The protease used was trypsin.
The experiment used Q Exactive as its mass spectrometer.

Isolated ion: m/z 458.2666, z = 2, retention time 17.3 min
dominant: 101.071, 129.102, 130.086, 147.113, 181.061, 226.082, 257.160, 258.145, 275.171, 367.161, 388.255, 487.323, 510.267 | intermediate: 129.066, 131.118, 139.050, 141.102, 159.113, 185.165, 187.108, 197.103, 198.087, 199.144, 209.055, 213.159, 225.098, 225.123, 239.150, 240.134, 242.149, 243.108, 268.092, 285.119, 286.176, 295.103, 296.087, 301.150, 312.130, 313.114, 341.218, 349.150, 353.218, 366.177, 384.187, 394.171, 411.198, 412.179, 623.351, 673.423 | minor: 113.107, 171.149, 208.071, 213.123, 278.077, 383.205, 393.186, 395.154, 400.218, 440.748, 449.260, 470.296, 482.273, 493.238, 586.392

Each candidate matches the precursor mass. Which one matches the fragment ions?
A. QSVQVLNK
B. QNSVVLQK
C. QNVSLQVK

B - QNSVVLQK.

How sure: confident
Annotation: 258.15 -> y2-17, 129.10 -> y1-18, 101.07 -> a1, 487.32 -> y4, 147.11 -> y1, 257.16 -> y2-18, 388.26 -> y3, 510.27 -> b5-18, 130.09 -> y1-17, 275.17 -> y2, 226.08 -> b2-17, 242.15 -> int. LQ, 411.20 -> b4-18, 159.11 -> int. SV-28, 225.10 -> b2-18, 286.18 -> int. SVV, 187.11 -> int. SV, 313.11 -> b3-17, 312.13 -> b3-18, 185.17 -> int. VL-28, 213.16 -> int. VL, 243.11 -> b2, 301.15 -> int. NSV, 623.35 -> b6-18, 673.42 -> y6, 412.18 -> b4-17, 341.22 -> int. VLQ, 199.14 -> int. VV, 586.39 -> y5, 470.30 -> y4-17, 171.15 -> int. VV-28, 449.26 -> precursor-18^2+, 400.22 -> int. NSVV